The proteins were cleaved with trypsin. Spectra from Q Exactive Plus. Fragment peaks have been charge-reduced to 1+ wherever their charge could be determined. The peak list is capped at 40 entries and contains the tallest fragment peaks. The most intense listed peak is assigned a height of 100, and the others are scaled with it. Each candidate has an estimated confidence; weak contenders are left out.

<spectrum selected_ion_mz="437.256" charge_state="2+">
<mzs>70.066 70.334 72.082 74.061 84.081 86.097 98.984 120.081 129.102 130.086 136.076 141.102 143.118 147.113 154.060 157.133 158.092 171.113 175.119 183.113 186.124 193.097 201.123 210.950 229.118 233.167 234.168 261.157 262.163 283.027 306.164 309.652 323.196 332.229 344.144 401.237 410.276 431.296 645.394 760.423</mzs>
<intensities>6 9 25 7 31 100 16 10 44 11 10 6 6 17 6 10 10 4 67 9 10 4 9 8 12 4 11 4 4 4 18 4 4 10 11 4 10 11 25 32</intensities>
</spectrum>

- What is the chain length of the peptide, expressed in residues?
  Peptide length = 7 residues.

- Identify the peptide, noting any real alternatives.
  LDDVVK(+57.02)K
Reliability: 0.90

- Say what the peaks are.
  147.113: y1 | 332.229: y2 | 431.296: y3 | 645.394: y5 | 323.196: y5(2+) | 760.423: y6 | 229.118: b2 | 344.144: b3 | 129.102: y1-H2O | 130.086: y1-NH3 | 201.123: a2 | 72.082: imm(V) | 84.081: imm(K-NH3) | 86.097: imm(L/I)

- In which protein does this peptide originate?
  Tail-specific protease (BKM63_08145, A0A1J7CML4), residues 322 to 328 (shared; other genes: 1).

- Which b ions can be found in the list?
  b2 and b3.

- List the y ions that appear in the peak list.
  y1, y2, y3, y5 and y6.